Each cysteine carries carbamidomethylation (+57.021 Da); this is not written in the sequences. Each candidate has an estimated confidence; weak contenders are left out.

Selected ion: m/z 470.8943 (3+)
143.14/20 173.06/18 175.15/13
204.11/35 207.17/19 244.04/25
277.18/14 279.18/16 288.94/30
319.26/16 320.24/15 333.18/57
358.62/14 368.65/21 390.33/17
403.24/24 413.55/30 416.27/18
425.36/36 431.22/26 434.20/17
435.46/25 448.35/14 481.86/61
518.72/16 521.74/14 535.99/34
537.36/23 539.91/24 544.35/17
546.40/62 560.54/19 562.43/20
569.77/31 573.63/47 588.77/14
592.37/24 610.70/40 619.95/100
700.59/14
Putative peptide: GDFELLCKDGTR
Posterior probability: 0.99
Close rivals: none in contention
Modified residues: only the fixed ones
Chemical formula: C59H95N17O21S
Calculated monoisotopic mass: 1409.6609 Da
Precursor mass error: +0.1 ppm
Explained intensity: 48%
Bonds covered: 9 of 11
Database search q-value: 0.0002
Stretches of unproven order: G1-D2, G10-T11
Annotation: 173.06 (b2+); 175.15 (y1+); 288.94 (y5++); 333.18 (y3+); 368.65 (y6++); 413.55 (y10+++); 425.36 (y7++); 431.22 (y4-NH3+ or b4-H2O+); 448.35 (y4+); 481.86 (y8++); 539.91 (b9++); 546.40 (y9++); 562.43 (b5+); 619.95 (y10++)

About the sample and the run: Origin (species): Ovis aries. Recorded for this sample: strain: Ile-de-France; material: granulosa cells from preovulatory follicles; fraction: gel band 1. Proteolysis was carried out with trypsin. Which instrument? LTQ Orbitrap Velos. Fragments were measured at unit resolution, so match them within 0.5 m/z.